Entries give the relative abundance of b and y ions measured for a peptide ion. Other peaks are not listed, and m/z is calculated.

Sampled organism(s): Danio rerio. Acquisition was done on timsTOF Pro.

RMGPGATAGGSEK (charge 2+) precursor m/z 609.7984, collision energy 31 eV
276.155 <55>(y2+) 345.170 <53>(b3+) 363.187 <55>(y3+) 420.209 <29>(y4+) 477.230 <42>(y5+)
499.245 <27>(b5+) 548.267 <16>(y6+) 570.282 <61>(b6+) 649.315 <38>(y7+) 671.329 <49>(b7+)
742.366 <40>(b8+) 799.388 <27>(b9+) 856.409 <13>(b10+) 874.427 <32>(y10+) 931.448 <13>(y11+)
943.441 <100>(b11+) 1072.484 <52>(b12+)

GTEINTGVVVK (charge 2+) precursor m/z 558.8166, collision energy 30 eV
246.181 <50>(y2+) 288.119 <59>(b3+) 345.250 <63>(y3+) 401.203 <83>(b4+) 444.318 <63>(y4+)
501.340 <58>(y5+) 515.246 <30>(b5+) 602.387 <88>(y6+) 616.294 <36>(b6+) 716.430 <100>(y7+)
829.514 <33>(y8+) 871.452 <43>(b9+) 958.557 <31>(y9+)

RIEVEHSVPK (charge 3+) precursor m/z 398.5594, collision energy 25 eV
244.166 <18>(y2+) 270.192 <10>(b2+) 284.166 <15>(y5++) 343.234 <26>(y3+) 382.706 <83>(b6++)
399.235 <100>(b3+) 426.222 <68>(b7++) 430.266 <26>(y4+) 475.756 <25>(b8++) 498.303 <42>(b4+)
524.283 <10>(b9++) 567.325 <9>(y5+) 627.346 <27>(b5+) 696.367 <11>(y6+) 764.405 <24>(b6+)
851.437 <4>(b7+) 924.479 <8>(y8+) 950.505 <30>(b8+)

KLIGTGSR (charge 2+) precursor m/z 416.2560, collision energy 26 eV
262.151 <7>(y2+) 319.172 <12>(y3+) 355.270 <17>(b3+) 420.220 <25>(y4+) 477.242 <99>(y5+)
590.326 <100>(y6+) 703.410 <39>(y7+)